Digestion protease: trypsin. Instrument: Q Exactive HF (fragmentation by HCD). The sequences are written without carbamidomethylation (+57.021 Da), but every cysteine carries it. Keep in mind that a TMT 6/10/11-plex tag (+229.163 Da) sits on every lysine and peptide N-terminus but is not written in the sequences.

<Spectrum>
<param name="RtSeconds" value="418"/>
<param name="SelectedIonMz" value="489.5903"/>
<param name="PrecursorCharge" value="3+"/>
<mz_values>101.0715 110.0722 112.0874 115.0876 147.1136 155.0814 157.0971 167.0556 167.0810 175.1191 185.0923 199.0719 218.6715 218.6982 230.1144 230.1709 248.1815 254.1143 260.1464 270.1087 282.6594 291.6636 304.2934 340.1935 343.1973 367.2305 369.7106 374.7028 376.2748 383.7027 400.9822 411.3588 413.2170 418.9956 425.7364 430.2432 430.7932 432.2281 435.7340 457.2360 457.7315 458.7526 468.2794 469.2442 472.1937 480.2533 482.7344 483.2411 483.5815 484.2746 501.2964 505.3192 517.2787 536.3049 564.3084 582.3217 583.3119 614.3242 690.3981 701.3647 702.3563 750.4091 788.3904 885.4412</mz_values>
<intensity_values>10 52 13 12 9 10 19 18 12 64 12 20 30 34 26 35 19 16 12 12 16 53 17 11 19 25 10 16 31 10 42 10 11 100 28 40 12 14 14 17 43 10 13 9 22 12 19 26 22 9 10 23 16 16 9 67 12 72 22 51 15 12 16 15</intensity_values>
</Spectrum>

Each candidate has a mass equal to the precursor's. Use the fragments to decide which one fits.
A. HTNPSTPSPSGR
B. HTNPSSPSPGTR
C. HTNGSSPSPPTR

Answer: B (HTNPSSPSPGTR). Looking at matched b and y ions, we get 10 for A, 13 for B and 6 for C.

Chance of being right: 99%
Peak identities:
175.1191  y1
430.2432  y4
517.2787  y5
614.3242  y6
701.3647  y7
788.3904  y8
885.4412  y9
367.2305  b1
468.2794  b2
582.3217  b3
291.6636  b3++
340.1935  b4++
383.7027  b5++
413.2170  y4-NH3
564.3084  b3-H2O
282.6594  b3-H2O++
374.7028  b5-H2O++
483.5815  parent-H2O+++
110.0722  Imm-H
112.0874  Imm-R-NH3
230.1709  whole tag